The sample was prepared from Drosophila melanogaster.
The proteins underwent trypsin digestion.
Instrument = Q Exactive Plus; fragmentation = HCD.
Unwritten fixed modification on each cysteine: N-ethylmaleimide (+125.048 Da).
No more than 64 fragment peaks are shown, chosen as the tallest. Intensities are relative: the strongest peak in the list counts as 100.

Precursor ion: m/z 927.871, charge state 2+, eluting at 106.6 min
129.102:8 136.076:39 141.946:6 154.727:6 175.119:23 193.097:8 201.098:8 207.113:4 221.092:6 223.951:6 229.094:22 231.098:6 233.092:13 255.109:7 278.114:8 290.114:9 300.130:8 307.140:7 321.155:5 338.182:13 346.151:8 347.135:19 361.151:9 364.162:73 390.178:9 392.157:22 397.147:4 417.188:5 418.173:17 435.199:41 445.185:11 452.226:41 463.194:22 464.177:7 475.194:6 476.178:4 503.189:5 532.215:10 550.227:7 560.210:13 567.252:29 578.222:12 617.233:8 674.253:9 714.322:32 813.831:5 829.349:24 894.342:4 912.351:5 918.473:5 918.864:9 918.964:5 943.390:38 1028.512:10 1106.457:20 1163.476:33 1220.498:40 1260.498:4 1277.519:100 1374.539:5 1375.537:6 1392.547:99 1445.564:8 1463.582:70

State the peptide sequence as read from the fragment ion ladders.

Precursor (2+) at m/z 927.871: neutral mass 1853.727 Da.

In the y series, reading runs from the C-terminus and begins at water plus a proton (19.018):
y1 175.119: +156.101 = R
y2 338.182: +163.063 = Y
y3 452.226: +114.044 = N
y4 567.252: +115.026 = D
y5 714.322: +147.070 = F
y6 829.349: +115.027 = D
y7 943.390: +114.041 = N
y8 1106.457: +163.067 = Y
y9 1163.476: +57.019 = G
y10 1220.498: +57.022 = G
y11 1277.519: +57.021 = G
y12 1392.547: +115.028 = D
y13 1463.582: +71.035 = A
From the last y ion to the intact peptide (MH+): 391.15 = a gap (residues unknown)

From a start of one proton (1.007), the b ions read from the N-terminal end:
b 229.094: +228.087 = a gap (could be M + P, or N + N, in either order)
b 392.157: +163.063 = Y
b 463.194: +71.037 = A
b 578.222: +115.028 = D
b 912.351: +334.129 = a gap (residues unknown)

From these steps alone: [228.087 Da]YADGGGYNDFDNYR.

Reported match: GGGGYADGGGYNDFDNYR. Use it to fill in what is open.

228.087 Da is GGGG, whose residues add up to 228.086.
Calculated mass 1853.724 Da; observed 1853.727 Da.

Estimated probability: 99%
Peak identities: 136.08 -> Y immonium | 175.12 -> y1 | 193.10 -> internal-GY-CO | 201.10 -> a4 | 221.09 -> internal-GY | 229.09 -> b4 | 278.11 -> internal-YN | 321.16 -> y2-NH3 | 338.18 -> y2 | 364.16 -> a5 | 392.16 -> b5 | 435.20 -> y3-NH3 | 445.19 -> b6-H2O | 452.23 -> y3 | 463.19 -> b6 | 550.23 -> y4-NH3 | 560.21 -> b7-H2O | 567.25 -> y4 | 578.22 -> b7 | 617.23 -> b8-H2O | 674.25 -> b9-H2O | 714.32 -> y5 | 813.83 -> y14^2 | 829.35 -> y6 | 894.34 -> b11-H2O | 912.35 -> b11 | 918.86 -> precursor-H2O^2 | 943.39 -> y7 | 1106.46 -> y8 | 1163.48 -> y9 | 1220.50 -> y10 | 1260.50 -> y11-NH3 | 1277.52 -> y11 | 1374.54 -> y12-H2O | 1375.54 -> y12-H2O isotope | 1392.55 -> y12 | 1445.56 -> y13-H2O | 1463.58 -> y13